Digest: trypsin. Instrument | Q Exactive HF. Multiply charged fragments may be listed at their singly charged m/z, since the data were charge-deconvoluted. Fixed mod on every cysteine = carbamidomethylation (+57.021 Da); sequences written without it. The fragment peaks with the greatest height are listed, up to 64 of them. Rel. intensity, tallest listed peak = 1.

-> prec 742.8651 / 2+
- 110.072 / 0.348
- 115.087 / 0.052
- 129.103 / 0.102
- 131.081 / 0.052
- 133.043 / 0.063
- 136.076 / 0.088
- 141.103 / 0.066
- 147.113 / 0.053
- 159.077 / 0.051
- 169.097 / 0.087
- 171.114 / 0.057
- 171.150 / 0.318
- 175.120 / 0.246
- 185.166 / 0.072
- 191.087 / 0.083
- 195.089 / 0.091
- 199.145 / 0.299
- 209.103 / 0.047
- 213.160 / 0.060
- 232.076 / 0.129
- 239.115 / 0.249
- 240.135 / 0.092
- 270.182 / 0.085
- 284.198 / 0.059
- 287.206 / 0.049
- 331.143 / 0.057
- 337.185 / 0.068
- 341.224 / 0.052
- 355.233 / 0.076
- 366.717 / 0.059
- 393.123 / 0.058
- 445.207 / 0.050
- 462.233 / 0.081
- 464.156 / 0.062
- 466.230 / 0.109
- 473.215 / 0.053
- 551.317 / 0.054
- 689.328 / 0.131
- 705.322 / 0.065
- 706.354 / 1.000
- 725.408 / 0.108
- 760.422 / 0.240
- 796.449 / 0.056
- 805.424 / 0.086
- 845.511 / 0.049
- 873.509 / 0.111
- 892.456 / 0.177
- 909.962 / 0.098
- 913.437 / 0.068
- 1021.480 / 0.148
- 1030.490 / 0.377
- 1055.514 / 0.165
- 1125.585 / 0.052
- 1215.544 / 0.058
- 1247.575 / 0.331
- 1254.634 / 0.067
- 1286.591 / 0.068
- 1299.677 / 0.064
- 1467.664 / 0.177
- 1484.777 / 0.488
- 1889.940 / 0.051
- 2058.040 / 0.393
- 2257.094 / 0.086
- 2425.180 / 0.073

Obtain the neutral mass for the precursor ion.
1483.716 Da, found by subtracting 1.00728 from the m/z and multiplying the difference by 2.

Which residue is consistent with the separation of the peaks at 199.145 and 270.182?
The interval measures 71.037 and matches alanine (A), residue mass 71.037.

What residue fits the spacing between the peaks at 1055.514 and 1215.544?
The separation is 160.030, consistent with cysteine (C) with carbamidomethylation at residue mass 160.031.

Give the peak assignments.
147.113 is y1 +K | 462.233 is y4 +NNS | 706.354 is y6 +PF | 805.424 is y7 +V | 892.456 is y8 +S | 1055.514 is y9 +Y | 1215.544 is y10 +C | 1286.591 is y11 +A | 199.145 is b2 +VV | 270.182 is b3 +A | 129.103 is y1-H2O | 445.207 is y4-NH3 | 689.328 is y6-NH3 | 171.150 is a2 | 331.143 is int VAC | 473.215 is int PFNN | 133.043 is C(cam) immonium | 136.076 is Y immonium

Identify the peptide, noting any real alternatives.
VVACYSVPFNNSK (almost certain)